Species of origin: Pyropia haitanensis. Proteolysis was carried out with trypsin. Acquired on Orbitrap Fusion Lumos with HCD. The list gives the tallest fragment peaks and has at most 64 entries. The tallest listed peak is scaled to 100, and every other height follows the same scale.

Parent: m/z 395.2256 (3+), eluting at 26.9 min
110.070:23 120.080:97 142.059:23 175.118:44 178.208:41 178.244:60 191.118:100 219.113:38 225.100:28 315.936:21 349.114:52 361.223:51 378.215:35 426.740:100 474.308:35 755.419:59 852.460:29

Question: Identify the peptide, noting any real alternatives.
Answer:
1) AFLPGSHISVR: 99%

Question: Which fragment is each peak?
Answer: 191.118 [a2] | 426.740 [y8++] | 120.080 [immonium F] | 755.419 [y7] | 361.223 [y3] | 175.118 [y1] | 219.113 [b2] | 474.308 [y4] | 378.215 [y7++] | 852.460 [y8] | 225.100 [internal-SH] | 110.070 [immonium H]

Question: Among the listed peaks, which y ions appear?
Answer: y1, y3, y4, y7 and y8.

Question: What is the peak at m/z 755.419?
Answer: At m/z 755.419 the ion is y7, which denotes the last 7 residues (GSHISVR), charge 1+.

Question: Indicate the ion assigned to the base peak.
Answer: That's a2 at m/z 191.118, in other words the first 2 residues (AF), charge 1+, minus CO.

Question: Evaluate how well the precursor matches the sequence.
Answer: The calculated m/z comes out at 395.2243, for an error of +3.4 ppm.